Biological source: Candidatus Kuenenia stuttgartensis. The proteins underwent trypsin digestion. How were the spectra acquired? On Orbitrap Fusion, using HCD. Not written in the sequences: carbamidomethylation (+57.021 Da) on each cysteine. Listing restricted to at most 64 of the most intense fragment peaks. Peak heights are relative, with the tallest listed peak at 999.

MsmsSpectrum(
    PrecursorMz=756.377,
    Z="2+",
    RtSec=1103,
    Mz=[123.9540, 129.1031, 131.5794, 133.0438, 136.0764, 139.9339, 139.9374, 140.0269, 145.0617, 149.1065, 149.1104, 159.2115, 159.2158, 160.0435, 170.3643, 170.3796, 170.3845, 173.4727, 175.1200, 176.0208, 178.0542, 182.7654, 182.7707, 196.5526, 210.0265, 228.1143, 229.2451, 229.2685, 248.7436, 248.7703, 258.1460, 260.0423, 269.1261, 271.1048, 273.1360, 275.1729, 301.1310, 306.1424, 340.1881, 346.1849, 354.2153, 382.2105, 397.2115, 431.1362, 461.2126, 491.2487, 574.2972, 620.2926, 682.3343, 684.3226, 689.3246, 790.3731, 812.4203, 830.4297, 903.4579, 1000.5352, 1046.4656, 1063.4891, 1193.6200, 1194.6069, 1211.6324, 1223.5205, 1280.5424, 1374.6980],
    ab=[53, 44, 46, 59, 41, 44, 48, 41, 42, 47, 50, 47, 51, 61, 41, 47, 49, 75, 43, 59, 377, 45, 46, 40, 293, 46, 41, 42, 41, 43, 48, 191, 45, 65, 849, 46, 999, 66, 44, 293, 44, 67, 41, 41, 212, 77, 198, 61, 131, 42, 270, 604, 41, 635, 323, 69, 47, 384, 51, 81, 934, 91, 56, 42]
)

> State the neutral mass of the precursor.
The value is 1510.739 Da, the product of (m/z − 1.00728) and 2.

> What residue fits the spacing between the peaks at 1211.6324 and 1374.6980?
The two peaks differ by 163.0656; this matches tyrosine (Y), residue mass 163.0633.

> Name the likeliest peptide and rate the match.
1. HYPNGIPIESEQK (prob. 99%)

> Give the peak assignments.
275.1729 y2
491.2487 y4
620.2926 y5
830.4297 y7
1000.5352 y9
1211.6324 y11
1374.6980 y12
301.1310 b2
682.3343 b6
129.1031 y1-H2O
258.1460 y2-NH3
812.4203 y7-H2O
1193.6200 y11-H2O
1194.6069 y11-NH3
273.1360 a2
269.1261 int. PNG
340.1881 int. PIE
382.2105 int. PNGI
684.3226 int. PIESEQ
136.0764 immonium Y
Likely also present: SGSGCCLTDIDGNR (2+, m/z 756.31): b2 145.0617, y1 175.1200, y3 346.1849, y4 461.2126, y5 574.2972, y6 689.3246, y7 790.3731, y8 903.4579, y9 1063.4891, y10 1223.5205, y11 1280.5424